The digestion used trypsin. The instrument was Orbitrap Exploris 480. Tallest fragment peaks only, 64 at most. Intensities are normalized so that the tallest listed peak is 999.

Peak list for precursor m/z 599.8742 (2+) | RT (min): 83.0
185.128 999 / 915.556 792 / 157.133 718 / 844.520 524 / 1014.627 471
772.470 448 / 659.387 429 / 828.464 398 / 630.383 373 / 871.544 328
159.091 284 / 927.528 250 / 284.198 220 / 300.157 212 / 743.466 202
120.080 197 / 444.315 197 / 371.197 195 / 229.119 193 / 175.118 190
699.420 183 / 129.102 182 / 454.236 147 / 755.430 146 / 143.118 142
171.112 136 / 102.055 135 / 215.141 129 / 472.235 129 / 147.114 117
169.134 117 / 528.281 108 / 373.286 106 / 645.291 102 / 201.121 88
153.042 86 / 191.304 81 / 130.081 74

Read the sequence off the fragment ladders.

Precursor: m/z 599.8742; charge: 2+; neutral mass: 1197.734 Da.

Here is the y series, read from the C-terminus and starting from water plus a proton (19.018):
y1 147.114: +128.096 = K
y3 373.286: +226.172 = a gap consistent with L/I + L/I
y4 444.315: +71.029 = A
y ion 630.383: +186.068 = a gap, perhaps W, or A + D, or E + G
y ion 743.466: +113.083 = L/I
y ion 844.520: +101.054 = T
y ion 915.556: +71.036 = A
y ion 1014.627: +99.071 = V
How far from the last y ion to MH+? 184.11 = a gap, perhaps A + L/I

b-ion series, N-terminus onward, starting at 1.007 (a proton):
b2 185.128: +184.121 = a gap, perhaps A + L/I
b3 284.198: +99.070 = V
b ion 755.430: +471.232 = an unassigned stretch

So far the sequence reads (184.121 Da)VATL(186.068 Da)A(226.172 Da)K, with masses in place of the unread parts. Read L as L or I.

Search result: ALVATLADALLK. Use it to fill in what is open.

- AL: calculated 184.121, observed 184.121
- AD: calculated 186.064, observed 186.068
- LL: calculated 226.168, observed 226.172
The whole peptide comes to 1197.733 Da, against 1197.734 measured.

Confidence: confident, 99%
Interpreted peaks: 147.114 [y_1] | 373.286 [y_3] | 444.315 [y_4] | 630.383 [y_6] | 743.466 [y_7] | 844.520 [y_8] | 915.556 [y_9] | 1014.627 [y_10] | 185.128 [b_2] | 284.198 [b_3] | 755.430 [b_8] | 129.102 [y_1-H2O] | 157.133 [a_2] | 143.118 [internal VA-CO] | 171.112 [internal VA] | 215.141 [internal TL] | 300.157 [internal LAD] | 371.197 [internal LADA]